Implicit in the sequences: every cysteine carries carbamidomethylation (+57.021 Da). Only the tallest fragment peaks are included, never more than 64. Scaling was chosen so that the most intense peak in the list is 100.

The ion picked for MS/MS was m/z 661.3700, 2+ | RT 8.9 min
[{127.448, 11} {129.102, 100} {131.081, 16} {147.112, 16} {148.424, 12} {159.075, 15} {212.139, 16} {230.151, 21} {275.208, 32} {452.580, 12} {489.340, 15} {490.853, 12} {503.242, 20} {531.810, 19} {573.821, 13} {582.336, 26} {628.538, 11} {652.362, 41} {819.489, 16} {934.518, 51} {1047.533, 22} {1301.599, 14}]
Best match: SATKDQTTTIKK
Probability correct: 99%
Error: +0.4 ppm
Protein match: Large ribosomal subunit assembly factor BipA (bipA, A0ABM5LW21)
Residues: 550-561
Organism: Bacillus atrophaeus
Interpreted peaks: 129.102 y1-H2O | 131.081 a2 | 147.112 y1 | 159.075 b2 | 212.139 internal-TK-H2O | 230.151 internal-TK | 275.208 y2 | 489.340 y4 | 503.242 b5 | 531.810 y9++ | 573.821 y10-NH3++ | 582.336 y10++ | 652.362 precursor-H2O++ | 819.489 y7 | 934.518 y8 | 1047.533 b10

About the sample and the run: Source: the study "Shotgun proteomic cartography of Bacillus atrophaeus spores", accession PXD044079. organism=Bacillus atrophaeus ATCC 9372. Shotgun proteomics was used to catalogue the proteome of Bacillus atrophaeus spores, a biological indicator used to test decontamination procedures. Four spore protein samples were analysed. Recorded for this sample: strain: ATCC 9372; material: spores; extract: SDS-PAGE single band, trypsin digest. Cleavage enzyme: trypsin. The instrument used was Q Exactive HF.